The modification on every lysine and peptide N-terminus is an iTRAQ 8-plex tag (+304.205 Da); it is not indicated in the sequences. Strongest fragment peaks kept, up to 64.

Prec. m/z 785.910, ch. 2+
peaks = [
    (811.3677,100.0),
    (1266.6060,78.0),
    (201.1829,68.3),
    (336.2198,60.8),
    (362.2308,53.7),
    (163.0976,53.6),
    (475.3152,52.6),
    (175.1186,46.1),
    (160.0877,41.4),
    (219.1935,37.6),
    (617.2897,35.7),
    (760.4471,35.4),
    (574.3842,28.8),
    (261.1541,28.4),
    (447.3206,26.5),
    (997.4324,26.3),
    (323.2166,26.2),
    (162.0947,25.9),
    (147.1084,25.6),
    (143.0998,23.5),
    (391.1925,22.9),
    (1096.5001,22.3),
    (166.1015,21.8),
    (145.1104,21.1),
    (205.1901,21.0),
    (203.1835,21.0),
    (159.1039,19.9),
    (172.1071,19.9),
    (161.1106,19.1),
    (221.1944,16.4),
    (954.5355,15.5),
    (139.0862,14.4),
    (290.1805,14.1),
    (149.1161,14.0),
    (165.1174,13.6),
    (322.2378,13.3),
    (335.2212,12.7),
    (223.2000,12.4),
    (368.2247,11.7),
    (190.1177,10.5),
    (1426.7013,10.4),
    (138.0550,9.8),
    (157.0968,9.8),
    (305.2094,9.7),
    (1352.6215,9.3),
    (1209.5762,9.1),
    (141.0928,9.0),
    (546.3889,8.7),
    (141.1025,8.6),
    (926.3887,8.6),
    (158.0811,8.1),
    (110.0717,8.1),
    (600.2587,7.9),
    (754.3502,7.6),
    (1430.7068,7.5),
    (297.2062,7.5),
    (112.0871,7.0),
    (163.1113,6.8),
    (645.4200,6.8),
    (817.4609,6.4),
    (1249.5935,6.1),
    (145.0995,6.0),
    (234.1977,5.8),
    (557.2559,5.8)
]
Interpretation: GLVADGHPESER
Confidence in the match: 99%
Backbone bonds with an ion: 9 of 11
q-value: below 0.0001
Annotated peaks: 110.07 -> immonium H; 112.09 -> immonium R-NH3; 175.12 -> y1; 305.21 -> cleaved tag; 362.23 -> b1; 391.19 -> y3; 447.32 -> a2; 475.32 -> b2; 546.39 -> a3; 574.38 -> b3; 600.26 -> y5-NH3; 617.29 -> y5; 645.42 -> b4; 754.35 -> y6; 760.45 -> b5; 811.37 -> y7; 817.46 -> b6; 926.39 -> y8; 954.54 -> b7; 997.43 -> y9; 1096.50 -> y10; 1209.58 -> y11

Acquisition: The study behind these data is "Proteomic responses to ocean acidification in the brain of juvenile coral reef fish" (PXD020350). The biological source of the sample is Acanthochromis polyacanthus. Sample details: material: whole brain; time: juvenile, 5 weeks old; extract: protein, tryptic peptides, SCX fractionated; mixed channels: control and elevated CO2 (short-term, long-term, inter-generational) for sensitive and tolerant parental phenotypes. Protease for the digest: trypsin. Data were collected on Q Exactive HF.